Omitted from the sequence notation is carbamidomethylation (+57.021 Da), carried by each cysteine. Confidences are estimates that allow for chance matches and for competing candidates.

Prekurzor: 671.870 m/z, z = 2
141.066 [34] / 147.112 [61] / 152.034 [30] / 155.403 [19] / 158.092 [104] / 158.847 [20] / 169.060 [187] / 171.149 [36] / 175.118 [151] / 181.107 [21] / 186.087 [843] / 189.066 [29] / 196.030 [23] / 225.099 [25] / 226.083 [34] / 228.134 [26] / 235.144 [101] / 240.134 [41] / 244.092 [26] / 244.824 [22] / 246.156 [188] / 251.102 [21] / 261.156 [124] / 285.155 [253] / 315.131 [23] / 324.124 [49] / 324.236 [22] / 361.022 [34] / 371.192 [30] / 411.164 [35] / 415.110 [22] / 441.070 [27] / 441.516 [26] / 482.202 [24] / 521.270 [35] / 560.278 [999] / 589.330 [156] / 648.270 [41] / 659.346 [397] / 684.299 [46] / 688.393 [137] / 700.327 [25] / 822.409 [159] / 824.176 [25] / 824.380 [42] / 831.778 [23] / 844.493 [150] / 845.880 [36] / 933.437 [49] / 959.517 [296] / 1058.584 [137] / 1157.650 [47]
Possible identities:
#1 GQVVDGVVTQVNK, secure, 99%
PTMs: none; Molecular formula: C57H99N17O20; Bond coverage: 8 of 12; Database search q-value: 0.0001; Protein match: DNA-directed RNA polymerase II subunit RPB7 (rpb-7, Q9N3C9)
Fragment matches: 147.112 [y1], 261.156 [y2], 589.330 [y5], 688.393 [y6], 844.493 [y8], 959.517 [y9], 1058.584 [y10], 1157.650 [y11], 186.087 [b2], 285.155 [b3], 169.060 [b2-NH3], 158.092 [a2], 228.134 [int. QV], 371.192 [int. VVDG]

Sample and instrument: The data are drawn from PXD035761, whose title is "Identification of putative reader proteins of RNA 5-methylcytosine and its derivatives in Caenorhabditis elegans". Sample species: Caenorhabditis elegans. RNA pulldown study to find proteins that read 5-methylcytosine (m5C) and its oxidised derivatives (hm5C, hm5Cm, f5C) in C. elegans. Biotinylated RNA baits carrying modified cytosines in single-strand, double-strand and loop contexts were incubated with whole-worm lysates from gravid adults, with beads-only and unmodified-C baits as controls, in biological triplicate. Experimental condition: material: whole worm lysate, RNA bait pulldown; time: gravid adult; medium: NGM plates with E. coli HB101. Proteins were proteolysed with trypsin. MS used: Q Exactive. Processing: isotope clusters collapsed and converted to charge 1; other peaks left as measured.